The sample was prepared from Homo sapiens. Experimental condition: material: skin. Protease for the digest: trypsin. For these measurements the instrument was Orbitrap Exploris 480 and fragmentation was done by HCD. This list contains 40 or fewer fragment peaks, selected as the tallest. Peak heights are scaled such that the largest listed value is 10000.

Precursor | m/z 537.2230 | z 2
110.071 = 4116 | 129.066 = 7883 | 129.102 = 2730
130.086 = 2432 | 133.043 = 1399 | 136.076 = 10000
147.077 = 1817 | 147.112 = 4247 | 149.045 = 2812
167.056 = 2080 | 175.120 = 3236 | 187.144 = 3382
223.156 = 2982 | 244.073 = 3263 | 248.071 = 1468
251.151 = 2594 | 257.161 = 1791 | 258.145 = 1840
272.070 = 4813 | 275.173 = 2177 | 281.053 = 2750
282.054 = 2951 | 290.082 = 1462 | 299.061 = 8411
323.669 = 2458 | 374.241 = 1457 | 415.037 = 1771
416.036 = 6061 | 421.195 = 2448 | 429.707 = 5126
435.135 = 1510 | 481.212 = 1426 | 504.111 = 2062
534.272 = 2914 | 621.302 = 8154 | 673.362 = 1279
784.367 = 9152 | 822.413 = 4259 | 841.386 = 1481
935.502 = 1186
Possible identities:
  EC(cam)YSC(cam)VQK [confident, 99%]
PTMs: carbamidomethylation on C2 and carbamidomethylation on C5 | Calculated mass: 1072.4318 Da | Precursor error: -0.3 ppm | Source protein: Ly6/PLAUR domain-containing protein 3 (LYPD3, O95274) | Protein positions: 32-39 | Species: Homo sapiens | Neutral mass: 1072.431 Da | Peptide ends: one end was not made by the enzyme
Peaks accounted for:
147.112	y1 +K
275.173	y2 +Q
374.241	y3 +V
534.272	y4 +C(cam)
621.302	y5 +S
784.367	y6 +Y
290.082	b2 +EC(cam)
129.102	y1-18
130.086	y1-17
257.161	y2-18
258.145	y2-17
272.070	b2-18
435.135	b3-18
133.043	imm(C(cam))
136.076	imm(Y)